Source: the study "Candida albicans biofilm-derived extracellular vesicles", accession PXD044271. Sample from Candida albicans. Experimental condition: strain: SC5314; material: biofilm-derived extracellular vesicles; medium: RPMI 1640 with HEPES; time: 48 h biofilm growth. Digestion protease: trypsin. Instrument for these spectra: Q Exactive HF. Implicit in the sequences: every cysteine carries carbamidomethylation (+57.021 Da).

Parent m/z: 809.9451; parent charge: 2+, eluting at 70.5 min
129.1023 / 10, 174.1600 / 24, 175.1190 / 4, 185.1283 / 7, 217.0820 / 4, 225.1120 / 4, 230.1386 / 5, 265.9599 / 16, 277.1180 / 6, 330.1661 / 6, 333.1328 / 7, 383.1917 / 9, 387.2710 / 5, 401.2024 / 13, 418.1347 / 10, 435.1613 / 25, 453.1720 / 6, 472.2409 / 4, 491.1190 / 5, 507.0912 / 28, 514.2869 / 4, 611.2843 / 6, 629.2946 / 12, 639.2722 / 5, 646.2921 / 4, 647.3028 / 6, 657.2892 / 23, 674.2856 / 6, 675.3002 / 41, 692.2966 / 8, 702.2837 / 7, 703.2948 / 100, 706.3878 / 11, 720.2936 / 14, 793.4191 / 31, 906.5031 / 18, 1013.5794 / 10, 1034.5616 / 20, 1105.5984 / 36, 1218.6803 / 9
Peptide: IASEIAQLSGFDVIR
Est. probability: 0.99
Not ruled out: none
Share of listed intensity explained: 30% | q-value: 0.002 | Protein match: Cell surface mannoprotein MP65 (MP65, Q59XX2) | Protein positions: 146-160 | Taxon: Candida albicans | Observed mass: 1617.876 Da
Ions assigned: 175.1190 y1, 185.1283 b2, 330.1661 SEI internal, 383.1917 b4-18, 387.2710 y3, 401.2024 b4, 514.2869 b5, 706.3878 y6, 793.4191 y7, 906.5031 y8, 1034.5616 y9, 1105.5984 y10, 1218.6803 y11